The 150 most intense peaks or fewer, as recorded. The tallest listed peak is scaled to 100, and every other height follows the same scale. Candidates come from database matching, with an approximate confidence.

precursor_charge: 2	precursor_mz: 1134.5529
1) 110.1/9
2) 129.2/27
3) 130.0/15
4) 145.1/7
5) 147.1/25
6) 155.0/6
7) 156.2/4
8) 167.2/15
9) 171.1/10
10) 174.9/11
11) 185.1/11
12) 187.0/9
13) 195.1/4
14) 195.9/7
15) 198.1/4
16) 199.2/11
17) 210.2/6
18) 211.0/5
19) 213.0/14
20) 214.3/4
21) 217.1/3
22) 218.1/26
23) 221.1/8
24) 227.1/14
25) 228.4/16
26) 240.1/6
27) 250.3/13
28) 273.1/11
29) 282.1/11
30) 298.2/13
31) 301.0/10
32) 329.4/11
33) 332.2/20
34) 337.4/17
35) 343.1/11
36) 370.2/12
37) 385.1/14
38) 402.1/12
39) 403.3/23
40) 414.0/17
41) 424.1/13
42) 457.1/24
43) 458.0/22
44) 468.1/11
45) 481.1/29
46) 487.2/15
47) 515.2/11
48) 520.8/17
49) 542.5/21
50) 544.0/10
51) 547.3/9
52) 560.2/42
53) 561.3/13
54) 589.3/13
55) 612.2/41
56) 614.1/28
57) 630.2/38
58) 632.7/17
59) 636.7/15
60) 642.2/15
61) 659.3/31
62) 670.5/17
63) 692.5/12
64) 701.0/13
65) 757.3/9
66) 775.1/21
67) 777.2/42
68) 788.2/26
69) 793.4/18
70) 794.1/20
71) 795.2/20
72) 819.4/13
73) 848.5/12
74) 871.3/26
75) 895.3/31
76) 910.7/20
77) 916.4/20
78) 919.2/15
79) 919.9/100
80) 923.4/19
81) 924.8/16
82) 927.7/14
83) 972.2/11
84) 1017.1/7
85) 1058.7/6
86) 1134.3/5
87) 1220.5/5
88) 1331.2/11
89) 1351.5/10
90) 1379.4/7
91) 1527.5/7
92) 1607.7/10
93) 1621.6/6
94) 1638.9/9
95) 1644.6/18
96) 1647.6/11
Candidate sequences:
- KVDATDASYPSVNTC(+57.02)VHYLK (confident, 99%)
Chemical formula: C99H154N26O33S
Monoisotopic mass: 2267.0892 Da
Cleavages seen: 10 of 19
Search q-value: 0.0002
Precursor neutral mass: 2267.091 Da
Matched peaks:
  110.1 immonium H
  147.1 y1
  210.2 b2-H2O
  343.1 b3
  414.0 b4
  487.2 a5
  515.2 b5
  560.2 y4
  561.3 y4 iso1
  612.2 b6-H2O
  630.2 b6
  659.3 y5
  788.2 b8
  819.4 y6
  923.4 a9 or b17++
  1220.5 y10
  1621.6 y14-NH3

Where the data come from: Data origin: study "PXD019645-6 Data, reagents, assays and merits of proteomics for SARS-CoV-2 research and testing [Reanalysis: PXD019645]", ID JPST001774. The proteins were cleaved with trypsin. Run on Orbitrap Fusion Lumos. Fragment m/z values are accurate only to about 0.5.